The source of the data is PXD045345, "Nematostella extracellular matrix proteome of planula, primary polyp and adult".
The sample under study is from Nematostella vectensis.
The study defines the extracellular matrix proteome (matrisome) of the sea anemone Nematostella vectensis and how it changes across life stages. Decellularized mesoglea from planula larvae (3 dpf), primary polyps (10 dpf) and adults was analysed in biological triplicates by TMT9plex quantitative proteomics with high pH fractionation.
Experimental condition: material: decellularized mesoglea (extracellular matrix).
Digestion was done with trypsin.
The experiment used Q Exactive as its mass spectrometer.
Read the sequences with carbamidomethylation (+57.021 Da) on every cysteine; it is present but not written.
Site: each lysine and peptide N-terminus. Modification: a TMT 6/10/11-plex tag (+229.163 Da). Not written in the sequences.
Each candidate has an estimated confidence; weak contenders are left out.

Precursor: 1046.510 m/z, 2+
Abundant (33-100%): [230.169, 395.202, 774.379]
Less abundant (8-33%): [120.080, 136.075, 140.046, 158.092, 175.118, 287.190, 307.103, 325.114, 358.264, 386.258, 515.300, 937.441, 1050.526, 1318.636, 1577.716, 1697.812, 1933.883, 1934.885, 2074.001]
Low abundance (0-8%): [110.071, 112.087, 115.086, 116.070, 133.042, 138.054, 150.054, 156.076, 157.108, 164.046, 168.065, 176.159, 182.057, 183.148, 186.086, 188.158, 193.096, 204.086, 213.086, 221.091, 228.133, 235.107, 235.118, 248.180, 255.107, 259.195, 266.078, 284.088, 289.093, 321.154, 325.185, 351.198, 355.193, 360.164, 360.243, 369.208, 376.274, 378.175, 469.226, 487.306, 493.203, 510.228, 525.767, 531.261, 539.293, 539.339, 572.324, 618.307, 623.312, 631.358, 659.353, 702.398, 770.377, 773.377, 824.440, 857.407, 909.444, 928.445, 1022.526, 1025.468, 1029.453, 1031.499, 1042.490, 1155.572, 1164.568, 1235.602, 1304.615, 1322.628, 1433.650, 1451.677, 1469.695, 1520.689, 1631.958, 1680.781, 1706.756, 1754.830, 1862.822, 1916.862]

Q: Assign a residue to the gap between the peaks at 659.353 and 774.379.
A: The step is 115.026; aspartate (D) has residue mass 115.027 and matches it.

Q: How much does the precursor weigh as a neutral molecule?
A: The value is 2091.005 Da, the product of (m/z − 1.00728) and 2.

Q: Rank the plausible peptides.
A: GVEGSDYINASFIDGYR, very high, 99%

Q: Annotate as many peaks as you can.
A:
175.12 y1 +R
395.20 y3 +GY
510.23 y4 +D
623.31 y5 +I
770.38 y6 +F
857.41 y7 +S
928.45 y8 +A
1042.49 y9 +N
1155.57 y10 +I
1318.64 y11 +Y
1433.65 y12 +D
1520.69 y13 +S
1577.72 y14 +G
1706.76 y15 +E
287.19 b1 +G
386.26 b2 +V
515.30 b3 +E
572.32 b4 +G
659.35 b5 +S
774.38 b6 +D
937.44 b7 +Y
1050.53 b8 +I
1164.57 b9 +N
1235.60 b10 +A
1322.63 b11 +S
1469.70 b12 +F
1697.81 b14 +ID
1754.83 b15 +G
157.11 y1-18
158.09 y1-17
321.15 y2-17
378.18 y3-17
493.20 y4-17
1025.47 y9-17
1304.62 b11-18
1680.78 b14-17
259.20 a1
358.26 a2
487.31 a3
631.36 a5
909.44 a7
1022.53 a8
186.09 internal NA
193.10 internal GY-28
221.09 internal GY
228.13 internal IN
235.11 internal SF
112.09 R-17 immonium
120.08 F immonium
136.08 Y immonium
230.17 whole tag

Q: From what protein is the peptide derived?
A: protein-tyrosine-phosphatase (NEMVEDRAFT_v1g88020, A7RNP0), residues 1655 to 1671.